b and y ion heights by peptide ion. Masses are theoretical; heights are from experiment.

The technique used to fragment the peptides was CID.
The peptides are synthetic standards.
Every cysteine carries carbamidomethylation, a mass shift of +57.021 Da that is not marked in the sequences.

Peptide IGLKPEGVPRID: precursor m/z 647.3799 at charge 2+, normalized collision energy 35
284.197 2 b3
412.292 3 b4
441.738 2 y8^2+
500.283 10 y4
505.785 13 y9^2+
509.345 1 b5
524.319 10 b10^2+
562.327 4 y10^2+
580.861 17 b11^2+
590.838 9 y11^2+
599.351 4 y5
638.387 18 b6
656.373 8 y6
695.409 1 b7
785.415 3 y7
794.477 7 b8
882.468 100 y8
1010.563 2 y9

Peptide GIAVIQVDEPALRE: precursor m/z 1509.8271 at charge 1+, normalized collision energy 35
488.283 2 y4
585.336 84 y5
681.429 2 b7
714.378 100 y6
829.405 6 y7
925.499 3 b9
928.473 4 y8
1093.589 2 b11
1169.616 5 y10
1206.673 2 b12
1268.684 5 y11
1339.722 5 y12
1362.774 29 b13
1452.806 3 y13

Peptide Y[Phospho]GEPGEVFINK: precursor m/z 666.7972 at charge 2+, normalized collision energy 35
261.156 9 y2
301.058 43 b2
374.240 7 y3
375.213 1 y6^2+
430.101 13 b3
452.250 7 y8^2+
516.772 3 y9^2+
521.308 26 y4
527.154 1 b4
545.282 3 y10^2+
584.175 1 b5
620.377 14 y5
713.218 10 b6
749.419 2 y6
806.441 3 y7
812.286 23 b7
903.493 100 y8
959.355 11 b8
1072.439 20 b9
1186.482 5 b10

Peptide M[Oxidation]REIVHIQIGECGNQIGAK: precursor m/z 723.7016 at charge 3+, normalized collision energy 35
275.171 10 y3
304.144 1 b2
388.255 6 y4
391.703 49 b6^2+
424.208 1 y8^2+
433.186 3 b3
448.245 32 b7^2+
488.729 1 y9^2+
512.274 91 b8^2+
516.314 3 y5
517.240 1 y10^2+
546.270 6 b4
568.816 49 b9^2+
573.782 12 y11^2+
597.327 18 b10^2+
630.357 14 y6
637.812 8 y12^2+
645.339 39 b5
661.848 24 b11^2+
687.378 25 y7
694.354 18 y13^2+
741.863 10 b12^2+
762.883 12 y14^2+
770.374 5 b13^2+
782.398 39 b6
812.417 2 y15^2+
827.395 8 b14^2+
847.409 30 y8
868.959 3 y16^2+
891.425 30 b15^2+
895.482 23 b7
933.481 4 y17^2+
947.967 32 b16^2+
976.452 26 y9
1011.996 22 b18^2+
1023.540 8 b8
1033.473 100 y10
1136.625 3 b9
1146.557 49 y11
1274.616 21 y12
1387.700 6 y13

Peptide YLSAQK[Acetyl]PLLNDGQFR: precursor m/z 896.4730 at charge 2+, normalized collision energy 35
322.187 2 y2
450.246 2 y3
507.267 8 y4
530.283 1 y9^2+
563.282 4 b5
615.336 3 y10^2+
622.294 6 y5
679.365 4 y11^2+
714.883 17 y12^2+
733.388 28 b6
736.337 18 y6
758.399 18 y13^2+
814.941 1 y14^2+
849.421 8 y7
943.525 4 b8
962.505 2 y8
1056.609 8 b9
1059.558 100 y9
1170.652 2 b10
1229.664 15 y10
1285.679 4 b11
1357.722 4 y11
1428.759 1 y12
1470.759 1 b13
1515.791 2 y13
1617.827 1 b14

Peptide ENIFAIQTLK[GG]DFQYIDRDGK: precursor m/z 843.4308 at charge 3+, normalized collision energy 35
244.093 3 b2
357.177 9 b3
433.722 3 y7^2+
475.262 14 y4
497.751 2 y8^2+
504.245 3 b4
571.285 16 y9^2+
575.282 6 b5
590.289 5 y5
628.799 10 y10^2+
636.851 1 b10^2+
688.366 4 b6
703.373 4 y6
749.868 13 y11^2+
806.410 19 y12^2+
816.425 4 b7
831.928 32 b13^2+
856.934 51 y13^2+
866.437 7 y7
913.460 48 b14^2+
917.473 1 b8
920.963 64 y14^2+
970.002 2 b15^2+
977.505 83 y15^2+
994.495 6 y8
1013.024 99 y16^2+
1027.515 4 b16^2+
1030.557 2 b9
1086.558 100 y17^2+
1141.564 5 y9
1143.100 27 y18^2+
1163.079 12 b18^2+
1191.590 3 b19^2+
1200.121 3 y19^2+
1256.591 3 y10
1272.695 1 b10
1387.722 1 b11

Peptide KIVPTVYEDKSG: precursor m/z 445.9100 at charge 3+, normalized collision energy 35
163.071 2 y2
242.186 4 b2
268.122 3 y5^2+
270.181 4 b5^2+
291.166 2 y3
319.715 9 b6^2+
341.255 15 b3
349.653 100 y6^2+
399.187 14 y7^2+
401.247 17 b7^2+
406.193 21 y4
465.768 11 b8^2+
498.238 17 y9^2+
523.282 5 b9^2+
535.236 48 y5
539.355 22 b5
547.772 5 y10^2+
587.329 10 b10^2+
604.314 5 y11^2+
630.845 17 b11^2+
638.424 82 b6
698.299 55 y6
797.368 1 y7
801.487 3 b7